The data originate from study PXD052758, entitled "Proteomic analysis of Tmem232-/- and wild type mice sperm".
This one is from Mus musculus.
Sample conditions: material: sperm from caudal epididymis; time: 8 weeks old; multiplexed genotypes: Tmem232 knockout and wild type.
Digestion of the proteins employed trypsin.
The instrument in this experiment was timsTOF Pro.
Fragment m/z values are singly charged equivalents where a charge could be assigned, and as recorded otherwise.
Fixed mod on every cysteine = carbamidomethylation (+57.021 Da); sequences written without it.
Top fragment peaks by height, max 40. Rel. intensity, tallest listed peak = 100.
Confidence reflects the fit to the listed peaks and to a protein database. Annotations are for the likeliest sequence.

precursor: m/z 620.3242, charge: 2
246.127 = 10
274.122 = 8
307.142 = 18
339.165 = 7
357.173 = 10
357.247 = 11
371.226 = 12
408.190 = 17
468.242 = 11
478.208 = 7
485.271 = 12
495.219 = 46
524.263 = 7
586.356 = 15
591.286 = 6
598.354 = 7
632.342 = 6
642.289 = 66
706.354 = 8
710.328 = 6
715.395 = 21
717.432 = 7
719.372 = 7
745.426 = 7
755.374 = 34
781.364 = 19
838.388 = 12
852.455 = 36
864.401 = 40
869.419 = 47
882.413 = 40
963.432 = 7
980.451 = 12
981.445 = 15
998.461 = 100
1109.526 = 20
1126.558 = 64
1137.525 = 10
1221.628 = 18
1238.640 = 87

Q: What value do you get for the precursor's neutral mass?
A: That works out to 1238.634 Da: (m/z − 1.00728) × 2.

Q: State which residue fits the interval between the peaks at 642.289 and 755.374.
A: The residue mass of leucine or isoleucine (L/I) is 113.084, which matches the gap of 113.085.

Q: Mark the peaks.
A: y2 at 307.142; y3 at 408.190; y4 at 495.219; y5 at 642.289; y6 at 755.374; y7 at 869.419; y8 at 998.461; y9 at 1126.558; b3 at 371.226; b4 at 485.271; b5 at 598.354; b6 at 745.426; y8-H2O at 980.451; y8-NH3 at 981.445; y9-NH3 at 1109.526; b4-NH3 at 468.242; a6 at 717.432

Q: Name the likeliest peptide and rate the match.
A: LKENLFSTCK
Assignment confidence: 0.99